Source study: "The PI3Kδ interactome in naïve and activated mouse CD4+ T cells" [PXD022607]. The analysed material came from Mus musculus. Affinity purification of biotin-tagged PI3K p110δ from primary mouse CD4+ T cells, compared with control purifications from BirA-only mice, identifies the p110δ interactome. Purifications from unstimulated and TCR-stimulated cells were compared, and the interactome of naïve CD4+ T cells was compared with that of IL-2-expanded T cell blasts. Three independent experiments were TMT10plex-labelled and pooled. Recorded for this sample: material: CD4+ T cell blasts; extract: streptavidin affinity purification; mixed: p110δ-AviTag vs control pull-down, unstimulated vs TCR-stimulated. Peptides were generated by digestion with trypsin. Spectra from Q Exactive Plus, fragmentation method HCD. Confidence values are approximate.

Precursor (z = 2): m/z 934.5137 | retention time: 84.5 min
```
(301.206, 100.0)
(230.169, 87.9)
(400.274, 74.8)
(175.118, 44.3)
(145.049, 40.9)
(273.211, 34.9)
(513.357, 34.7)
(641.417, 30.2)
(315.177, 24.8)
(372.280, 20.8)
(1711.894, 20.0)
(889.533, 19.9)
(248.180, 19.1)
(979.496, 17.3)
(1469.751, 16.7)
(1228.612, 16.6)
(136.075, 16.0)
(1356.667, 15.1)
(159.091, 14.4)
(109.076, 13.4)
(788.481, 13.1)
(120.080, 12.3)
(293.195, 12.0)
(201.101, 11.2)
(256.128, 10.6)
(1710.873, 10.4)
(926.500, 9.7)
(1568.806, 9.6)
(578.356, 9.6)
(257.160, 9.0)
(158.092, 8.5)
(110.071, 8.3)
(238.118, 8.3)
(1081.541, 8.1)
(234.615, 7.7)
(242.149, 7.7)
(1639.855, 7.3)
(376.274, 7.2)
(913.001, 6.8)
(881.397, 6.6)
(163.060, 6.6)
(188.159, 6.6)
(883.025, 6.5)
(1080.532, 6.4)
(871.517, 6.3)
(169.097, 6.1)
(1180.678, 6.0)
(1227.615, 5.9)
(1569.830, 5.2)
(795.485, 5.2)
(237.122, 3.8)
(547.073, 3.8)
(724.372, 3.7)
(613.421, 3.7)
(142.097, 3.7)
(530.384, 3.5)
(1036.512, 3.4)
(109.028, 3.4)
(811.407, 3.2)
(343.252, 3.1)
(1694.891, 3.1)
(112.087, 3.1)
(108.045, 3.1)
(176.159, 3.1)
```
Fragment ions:
- y1+ +R, 175.12
- y5+, 724.37
- y6+ +S, 811.41
- y8+ +PA, 979.50
- y9+ +T, 1080.53
- y10+ +F, 1227.62
- b1+ +[TMT6plex]-A, 301.21
- b2+ +V, 400.27
- b3+ +L, 513.36
- b4+ +Q, 641.42
- b5+ +F, 788.48
- b6+ +T, 889.53
- y1-NH3+, 158.09
- y2-NH3+, 257.16
- b6-H2O+, 871.52
- a1+, 273.21
- a2+, 372.28
- a4+, 613.42
- int(PA), 169.10
- int(PAS-H2O), 238.12
- int(LQ), 242.15
- int(PAS), 256.13
- imm R-NH3, 112.09
- imm F, 120.08
- imm Y, 136.08
- imm W, 159.09
- cleaved tag, 230.17
- y9+ 13C, 1081.54
Peptide call: [TMT6plex]-AVLQFTPASWTYVR (0.99)
Mods: a TMT 6/10/11-plex tag on the N-terminus
Chemical formula: C86[13C]4H135N20[15N]O22
Precursor mass error: -3.6 ppm
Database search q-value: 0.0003
Order not fixed by the main ion series: P7-A8, W10-V13